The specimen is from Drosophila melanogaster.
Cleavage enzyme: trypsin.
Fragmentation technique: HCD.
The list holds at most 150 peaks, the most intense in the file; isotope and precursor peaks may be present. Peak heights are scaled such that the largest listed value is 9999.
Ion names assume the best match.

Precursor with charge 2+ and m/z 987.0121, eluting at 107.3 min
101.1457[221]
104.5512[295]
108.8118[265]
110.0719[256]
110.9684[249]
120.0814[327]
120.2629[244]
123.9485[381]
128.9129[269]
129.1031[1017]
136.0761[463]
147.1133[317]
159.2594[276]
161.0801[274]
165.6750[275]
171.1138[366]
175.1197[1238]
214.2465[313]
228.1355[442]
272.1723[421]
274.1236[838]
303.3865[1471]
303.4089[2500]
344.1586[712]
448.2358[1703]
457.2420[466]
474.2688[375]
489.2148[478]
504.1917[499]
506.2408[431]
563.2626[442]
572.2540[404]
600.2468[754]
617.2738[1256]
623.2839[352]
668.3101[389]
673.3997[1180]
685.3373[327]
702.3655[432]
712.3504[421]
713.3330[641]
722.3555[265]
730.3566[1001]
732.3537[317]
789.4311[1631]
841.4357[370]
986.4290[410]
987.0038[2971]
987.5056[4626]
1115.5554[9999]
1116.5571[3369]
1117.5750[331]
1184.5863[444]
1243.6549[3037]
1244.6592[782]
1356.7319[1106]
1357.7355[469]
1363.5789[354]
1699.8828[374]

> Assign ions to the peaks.
y1 +R 175.1197, y3 +C(cam)I 448.2358, y4 +D 563.2626, y6 +LI 789.4311, y9 +PND 1115.5554, y10 +K 1243.6549, y11 +L 1356.7319, y14 +TNQ 1699.8828, b2 +IC(cam) 274.1236, b4 +TN 489.2148, b5 +Q 617.2738, b6 +L 730.3566, b10 1184.5863, b5-17 600.2468, b6-18 712.3504, b6-17 713.3330, a6 702.3655, precursor^2 987.0038, TNQ internal 344.1586, TNQL internal 457.2420, C(cam)TNQ internal 504.1917, precursor^2 M+1 987.5056, y9 M+1 1116.5571, y10 M+1 1244.6592, y11 M+1 1357.7355

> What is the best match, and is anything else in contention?
IC(cam)TNQLKPNDLIDC(cam)IR
Chance of being right: 0.90

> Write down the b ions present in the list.
b2, b4, b5, b6 and b10.